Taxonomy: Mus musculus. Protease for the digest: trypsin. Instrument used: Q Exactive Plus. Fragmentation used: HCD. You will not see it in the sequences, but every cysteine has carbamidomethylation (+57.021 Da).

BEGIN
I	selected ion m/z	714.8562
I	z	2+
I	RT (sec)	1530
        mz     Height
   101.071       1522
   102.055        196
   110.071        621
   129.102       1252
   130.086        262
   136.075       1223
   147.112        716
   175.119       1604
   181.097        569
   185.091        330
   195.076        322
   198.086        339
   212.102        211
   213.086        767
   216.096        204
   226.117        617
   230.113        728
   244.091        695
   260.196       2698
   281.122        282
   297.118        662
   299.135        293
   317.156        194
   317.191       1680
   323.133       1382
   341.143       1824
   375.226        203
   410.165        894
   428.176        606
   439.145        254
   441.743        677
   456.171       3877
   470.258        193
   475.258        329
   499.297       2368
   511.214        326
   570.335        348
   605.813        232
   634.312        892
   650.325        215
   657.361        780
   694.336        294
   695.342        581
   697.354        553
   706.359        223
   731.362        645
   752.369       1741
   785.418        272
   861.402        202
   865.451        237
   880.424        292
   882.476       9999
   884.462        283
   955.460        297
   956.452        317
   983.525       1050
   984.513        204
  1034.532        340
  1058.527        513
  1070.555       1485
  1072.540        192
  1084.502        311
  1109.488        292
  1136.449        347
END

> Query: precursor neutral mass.
1427.698 Da; that is (m/z − 1.00728) times 2.

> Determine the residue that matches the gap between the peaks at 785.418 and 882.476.
The gap comes to 97.058. The residue that fits is proline (P), residue mass 97.053.

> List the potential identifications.
ETQSTPQSAPQVR (near certain)

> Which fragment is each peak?
101.071 is Imm-Q; 102.055 is a1; 175.119 is y1; 198.086 is QS-H2O internal; 212.102 is TQ-H2O internal; 213.086 is b2-H2O; 216.096 is QS internal; 226.117 is PQ internal; 230.113 is TQ internal; 341.143 is b3-H2O; 428.176 is b4-H2O; 441.743 is y8++; 499.297 is y4; 570.335 is y5; 650.325 is y12++; 657.361 is y6; 785.418 is y7; 865.451 is y8-NH3; 882.476 is y8; 983.525 is y9; 1070.555 is y10

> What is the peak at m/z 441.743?
mz=441.743; ion=y8++; description=the last 8 residues (PQSAPQVR), charge 2+

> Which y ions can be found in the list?
y1, y4, y5, y6, y7, y8, y9, y10 and y12.

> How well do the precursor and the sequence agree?
-1.8 ppm, based on a calculated m/z of 714.8575.

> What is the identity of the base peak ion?
You are looking at y8 at m/z 882.476, which corresponds to the last 8 residues (PQSAPQVR), charge 1+.